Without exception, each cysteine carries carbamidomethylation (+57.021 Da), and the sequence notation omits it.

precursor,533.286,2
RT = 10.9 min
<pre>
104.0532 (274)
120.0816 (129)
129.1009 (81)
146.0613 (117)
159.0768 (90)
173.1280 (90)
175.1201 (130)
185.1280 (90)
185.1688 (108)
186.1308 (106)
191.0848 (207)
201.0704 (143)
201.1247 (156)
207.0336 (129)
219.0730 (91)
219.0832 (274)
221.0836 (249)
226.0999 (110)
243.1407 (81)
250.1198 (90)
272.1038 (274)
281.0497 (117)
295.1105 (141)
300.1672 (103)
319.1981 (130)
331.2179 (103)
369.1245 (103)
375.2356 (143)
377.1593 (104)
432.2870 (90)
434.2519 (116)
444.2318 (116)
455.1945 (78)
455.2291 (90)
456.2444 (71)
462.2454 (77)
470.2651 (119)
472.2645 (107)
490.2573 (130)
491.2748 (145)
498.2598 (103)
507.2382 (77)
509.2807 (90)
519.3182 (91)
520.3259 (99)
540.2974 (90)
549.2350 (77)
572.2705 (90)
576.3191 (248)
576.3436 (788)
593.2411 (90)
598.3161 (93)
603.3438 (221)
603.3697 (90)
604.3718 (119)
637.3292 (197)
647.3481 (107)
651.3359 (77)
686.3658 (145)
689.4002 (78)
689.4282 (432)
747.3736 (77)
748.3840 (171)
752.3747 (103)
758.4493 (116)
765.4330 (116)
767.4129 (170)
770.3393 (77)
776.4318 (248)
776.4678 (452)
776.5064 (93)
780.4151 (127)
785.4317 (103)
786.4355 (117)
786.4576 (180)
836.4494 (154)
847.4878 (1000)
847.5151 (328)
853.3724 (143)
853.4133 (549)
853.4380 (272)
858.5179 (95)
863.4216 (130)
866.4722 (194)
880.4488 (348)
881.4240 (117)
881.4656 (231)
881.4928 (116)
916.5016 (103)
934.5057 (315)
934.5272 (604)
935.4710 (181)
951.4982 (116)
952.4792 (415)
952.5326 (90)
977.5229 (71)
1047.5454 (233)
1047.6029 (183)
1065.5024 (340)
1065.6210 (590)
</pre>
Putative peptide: MSASLGSLATK (uncertain, 50%); else MSASIGSLATK (uncertain, 50%)
Leucine and isoleucine cannot be told apart here.
Measured neutral mass: 1064.557 Da
Ion assignments (top candidate): imm M (104.0532) | a2 (191.0848) | b2-H2O (201.0704) | b2 (219.0832) | b3-H2O (272.1038) | y3 (319.1981) | b4 (377.1593) | y4 (432.2870) | y5 (519.3182) | y6 (576.3436) | y7 (689.4282) | b8 (747.3736) | y8-H2O (758.4493) | y8 (776.4678) | y9 (847.4878) | y10-H2O (916.5016) | y10 (934.5272)

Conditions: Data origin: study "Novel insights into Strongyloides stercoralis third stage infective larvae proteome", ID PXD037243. Species of origin: Strongyloides stercoralis. Recorded for this sample: material: infective third-stage larvae (iL3); time: 3 days agar plate culture; extract: RapiGest SF in TEAB lysate, tryptic digest. Protein digestion was performed with trypsin. MS used: TripleTOF 5600.